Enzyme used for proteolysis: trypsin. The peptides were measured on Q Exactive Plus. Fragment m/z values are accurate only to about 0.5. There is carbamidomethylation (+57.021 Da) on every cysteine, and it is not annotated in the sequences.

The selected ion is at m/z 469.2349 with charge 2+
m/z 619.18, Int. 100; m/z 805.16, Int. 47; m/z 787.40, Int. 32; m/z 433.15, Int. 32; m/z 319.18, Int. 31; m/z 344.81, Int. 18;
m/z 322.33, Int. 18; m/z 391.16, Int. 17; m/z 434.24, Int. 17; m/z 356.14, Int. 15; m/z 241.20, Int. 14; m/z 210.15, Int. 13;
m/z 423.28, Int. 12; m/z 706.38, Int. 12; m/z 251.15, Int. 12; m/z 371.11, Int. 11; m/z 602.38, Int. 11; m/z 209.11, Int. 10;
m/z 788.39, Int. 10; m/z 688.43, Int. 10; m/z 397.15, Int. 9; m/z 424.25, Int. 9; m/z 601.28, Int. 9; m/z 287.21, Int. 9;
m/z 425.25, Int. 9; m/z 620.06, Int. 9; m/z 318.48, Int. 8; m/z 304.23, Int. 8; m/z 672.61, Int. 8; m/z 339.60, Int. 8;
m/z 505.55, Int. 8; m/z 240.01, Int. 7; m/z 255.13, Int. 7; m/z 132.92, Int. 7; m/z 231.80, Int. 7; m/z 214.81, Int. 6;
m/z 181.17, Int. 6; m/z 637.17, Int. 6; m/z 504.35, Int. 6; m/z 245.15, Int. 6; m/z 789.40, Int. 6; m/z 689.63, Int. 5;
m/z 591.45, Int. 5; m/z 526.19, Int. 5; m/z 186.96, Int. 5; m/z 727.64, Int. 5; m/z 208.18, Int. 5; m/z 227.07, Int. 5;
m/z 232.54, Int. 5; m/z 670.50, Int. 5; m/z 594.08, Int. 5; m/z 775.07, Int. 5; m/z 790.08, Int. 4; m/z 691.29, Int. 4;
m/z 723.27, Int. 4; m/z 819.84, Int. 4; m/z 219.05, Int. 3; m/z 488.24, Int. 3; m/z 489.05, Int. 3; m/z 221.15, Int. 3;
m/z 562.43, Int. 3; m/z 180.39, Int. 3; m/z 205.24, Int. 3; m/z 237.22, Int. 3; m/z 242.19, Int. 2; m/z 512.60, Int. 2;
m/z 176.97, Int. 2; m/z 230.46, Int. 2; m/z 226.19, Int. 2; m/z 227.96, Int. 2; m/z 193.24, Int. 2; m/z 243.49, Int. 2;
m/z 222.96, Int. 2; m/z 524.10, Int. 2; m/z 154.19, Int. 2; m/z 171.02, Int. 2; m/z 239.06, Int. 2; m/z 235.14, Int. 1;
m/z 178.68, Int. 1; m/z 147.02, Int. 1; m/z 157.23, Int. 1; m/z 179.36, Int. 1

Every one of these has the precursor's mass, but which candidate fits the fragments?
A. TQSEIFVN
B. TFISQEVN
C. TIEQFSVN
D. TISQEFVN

Option C, TIEQFSVN. Matched b and y ions by option: 5 for A, 6 for B, 9 for C and 6 for D.

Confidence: 0.95
Assigned peaks: y1 (132.92); y3 (319.18); b5-H2O (601.28); b5-NH3 (602.38); b5 (619.18); b5 M+1 (620.06); b6-H2O (688.43); b6-H2O M+1 (689.63); b6 (706.38); y6 (723.27); b7-H2O (787.40); b7-H2O M+1 (788.39); b7 (805.16)